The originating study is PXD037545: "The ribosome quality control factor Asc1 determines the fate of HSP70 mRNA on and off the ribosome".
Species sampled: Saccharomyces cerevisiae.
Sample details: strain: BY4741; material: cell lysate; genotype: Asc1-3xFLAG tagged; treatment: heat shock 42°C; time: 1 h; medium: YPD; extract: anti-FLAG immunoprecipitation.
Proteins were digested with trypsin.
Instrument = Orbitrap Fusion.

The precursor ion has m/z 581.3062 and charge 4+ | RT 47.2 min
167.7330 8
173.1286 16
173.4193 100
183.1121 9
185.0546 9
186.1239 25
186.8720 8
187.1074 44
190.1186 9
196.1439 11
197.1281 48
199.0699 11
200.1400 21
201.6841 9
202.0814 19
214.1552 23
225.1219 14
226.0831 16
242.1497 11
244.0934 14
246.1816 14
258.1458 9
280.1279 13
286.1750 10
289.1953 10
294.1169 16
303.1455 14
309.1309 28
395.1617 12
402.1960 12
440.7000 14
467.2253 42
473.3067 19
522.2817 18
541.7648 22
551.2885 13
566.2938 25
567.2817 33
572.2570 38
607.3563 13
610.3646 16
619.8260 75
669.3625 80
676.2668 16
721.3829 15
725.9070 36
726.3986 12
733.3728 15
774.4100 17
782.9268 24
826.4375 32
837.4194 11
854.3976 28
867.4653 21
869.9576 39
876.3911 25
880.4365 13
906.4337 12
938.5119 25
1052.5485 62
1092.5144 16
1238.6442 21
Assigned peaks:
y2+: 246.1816
y4+: 473.3067
y5+: 610.3646
y7+: 867.4653
y8+: 938.5119
y9+: 1052.5485
y10+: 1238.6442
y10++: 619.8260
y11++: 669.3625
y12++: 725.9070
y13++: 782.9268
y13+++: 522.2817
y14++: 826.4375
y14+++: 551.2885
y15++: 869.9576
b2+: 242.1497
y13-NH3++: 774.4100
b2-NH3+: 225.1219
b4-H2O+: 467.2253
b5-H2O+: 566.2938
b5-NH3+: 567.2817
b8-H2O+: 854.3976
a2+: 214.1552
int. VS: 187.1074
int. SN: 202.0814
int. EN-H2O: 226.0831
int. EN: 244.0934
int. VK(cm): 286.1750
int. SSNI: 402.1960
Candidate: QLENVSSNIVK(cm)NAEQHNLVK - 75%